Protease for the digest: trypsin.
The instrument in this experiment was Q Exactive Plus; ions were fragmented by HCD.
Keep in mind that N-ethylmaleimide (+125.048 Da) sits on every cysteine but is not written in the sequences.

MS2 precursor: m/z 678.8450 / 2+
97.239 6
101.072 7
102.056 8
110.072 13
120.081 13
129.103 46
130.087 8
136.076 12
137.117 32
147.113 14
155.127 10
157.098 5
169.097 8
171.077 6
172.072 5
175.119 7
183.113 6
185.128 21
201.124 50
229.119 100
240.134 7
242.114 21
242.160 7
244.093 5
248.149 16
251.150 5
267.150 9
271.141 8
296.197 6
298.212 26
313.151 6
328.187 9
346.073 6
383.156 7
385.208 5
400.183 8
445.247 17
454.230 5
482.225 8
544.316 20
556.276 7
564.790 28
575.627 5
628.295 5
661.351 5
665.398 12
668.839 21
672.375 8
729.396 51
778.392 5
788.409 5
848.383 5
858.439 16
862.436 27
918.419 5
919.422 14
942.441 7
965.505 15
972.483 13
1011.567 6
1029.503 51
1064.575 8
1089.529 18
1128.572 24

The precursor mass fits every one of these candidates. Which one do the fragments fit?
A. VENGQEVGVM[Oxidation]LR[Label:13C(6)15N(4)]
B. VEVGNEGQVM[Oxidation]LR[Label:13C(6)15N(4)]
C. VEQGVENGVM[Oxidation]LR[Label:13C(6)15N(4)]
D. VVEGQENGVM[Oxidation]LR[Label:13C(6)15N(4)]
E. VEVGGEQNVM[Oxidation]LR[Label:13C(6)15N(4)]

VEVGNEGQVM[Oxidation]LR[Label:13C(6)15N(4)] (B). Ion matches (b and y): 8 for A, 15 for B, 7 for C, 8 for D and 11 for E.

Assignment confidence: 99%
Annotation: 101.072 (imm(Q)) | 102.056 (imm(E)) | 129.103 (internal VG-CO) | 157.098 (internal VG) | 172.072 (internal GN) | 185.128 (y1) | 201.124 (a2) | 229.119 (b2) | 244.093 (internal NE) | 271.141 (internal VGN) | 298.212 (y2) | 328.187 (b3) | 385.208 (b4) | 400.183 (internal EVGN) | 445.247 (y3) | 482.225 (b5-NH3) | 544.316 (y4) | 556.276 (y10-NH3++) | 564.790 (y10++) | 628.295 (b6) | 665.398 (y6-CH4SO) | 672.375 (y5) | 729.396 (y6) | 858.439 (y7) | 965.505 (y9-CH4SO) | 972.483 (y8) | 1029.503 (y9) | 1064.575 (y10-CH4SO) | 1128.572 (y10)